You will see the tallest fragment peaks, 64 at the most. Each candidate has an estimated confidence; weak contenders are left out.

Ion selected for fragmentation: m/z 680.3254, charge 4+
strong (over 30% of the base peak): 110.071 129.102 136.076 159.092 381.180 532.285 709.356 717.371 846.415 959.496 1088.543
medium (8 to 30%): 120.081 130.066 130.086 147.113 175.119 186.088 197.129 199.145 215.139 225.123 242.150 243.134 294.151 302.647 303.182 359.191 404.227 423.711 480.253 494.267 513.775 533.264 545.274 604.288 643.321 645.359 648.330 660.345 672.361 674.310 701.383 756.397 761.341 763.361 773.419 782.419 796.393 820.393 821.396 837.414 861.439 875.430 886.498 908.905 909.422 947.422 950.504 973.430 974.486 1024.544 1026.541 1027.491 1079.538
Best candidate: SRTEAESWYQTKYEE(cam)LQQTAGR (toss-up); alternatively SRTEAESWYQTK(cam)YEELQQTAGR (long shot); alternatively SRTEAESWYQTKYE(cam)ELQQTAGR (long shot)
The doubt is over which residue is modified.
Neutral mass: 2717.272 Da
Ion assignments for the first candidate:
136.076: Imm-Y
159.092: Imm-W
175.119: y1+
303.182: y3+
381.180: b7++
404.227: y4+
480.253: y8++
532.285: y5+
545.274: b5+
643.321: y6-NH3+
660.345: y6+
674.310: b6+
756.397: y7-NH3+
761.341: b7+
773.419: y7+
796.393: y13-NH3++
947.422: b8+
959.496: y8+
973.430: b15++
1088.543: y9+

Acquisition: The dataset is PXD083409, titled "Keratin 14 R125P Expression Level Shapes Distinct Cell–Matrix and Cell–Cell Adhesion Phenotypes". Sampled organism(s): Homo sapiens. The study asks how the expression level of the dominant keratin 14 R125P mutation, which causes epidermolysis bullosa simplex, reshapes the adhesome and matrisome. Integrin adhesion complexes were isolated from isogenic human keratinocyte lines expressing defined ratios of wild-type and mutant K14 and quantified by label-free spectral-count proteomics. Sample details: material: integrin adhesion complexes from keratinocytes; time: 72 h culture; extract: DTBP-crosslinked integrin adhesion complex isolation, in-gel trypsin digestion. Proteins were cut into peptides with trypsin. The instrument used was Q Exactive HF.